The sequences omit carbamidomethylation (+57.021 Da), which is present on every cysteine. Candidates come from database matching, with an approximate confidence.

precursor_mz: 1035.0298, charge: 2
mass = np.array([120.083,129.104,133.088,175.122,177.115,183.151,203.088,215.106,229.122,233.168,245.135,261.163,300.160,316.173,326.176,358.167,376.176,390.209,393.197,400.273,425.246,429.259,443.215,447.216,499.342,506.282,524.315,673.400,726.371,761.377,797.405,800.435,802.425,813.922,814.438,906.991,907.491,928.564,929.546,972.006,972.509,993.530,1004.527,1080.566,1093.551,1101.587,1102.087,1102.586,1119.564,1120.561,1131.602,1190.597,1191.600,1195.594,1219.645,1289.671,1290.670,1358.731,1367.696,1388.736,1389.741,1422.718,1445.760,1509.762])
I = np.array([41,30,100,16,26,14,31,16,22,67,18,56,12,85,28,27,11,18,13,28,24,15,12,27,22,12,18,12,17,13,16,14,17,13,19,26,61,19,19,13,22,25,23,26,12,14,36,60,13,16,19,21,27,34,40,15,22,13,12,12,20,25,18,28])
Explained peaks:
mz,ion
175.122,y1
393.197,y3
506.282,y4
726.371,y6
797.405,y7
993.530,y9
1080.566,y10
1195.594,y11
1422.718,y14
1509.762,y15
203.088,b2
316.173,b3
447.216,b4
761.377,b8
1131.602,y11-CH4SO
1290.670,y12-H2O
1358.731,y14-CH4SO
1445.760,y15-CH4SO
376.176,int MLM
Best candidate: AMLMLSGGIDSPVAGYLAM(+15.99)R
Estimated confidence: 99%
Not ruled out: none in contention
PTMs: oxidation on M19
Elemental formula: C89H149N23O27S3
Theoretical neutral mass: 2068.0155 Da
Bond coverage: 14 of 19
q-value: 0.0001
Precursor neutral mass: 2068.045 Da

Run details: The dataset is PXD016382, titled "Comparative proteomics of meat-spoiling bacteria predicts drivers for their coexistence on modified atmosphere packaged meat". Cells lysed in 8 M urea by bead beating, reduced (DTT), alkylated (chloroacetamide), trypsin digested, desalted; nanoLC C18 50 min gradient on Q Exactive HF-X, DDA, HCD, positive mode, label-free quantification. Conditions of this sample: material: bacterial cells; medium: meat simulation medium; time: exponential growth phase. The proteins were cleaved with trypsin. For these measurements the instrument was Q Exactive HF-X and fragmentation was done by HCD.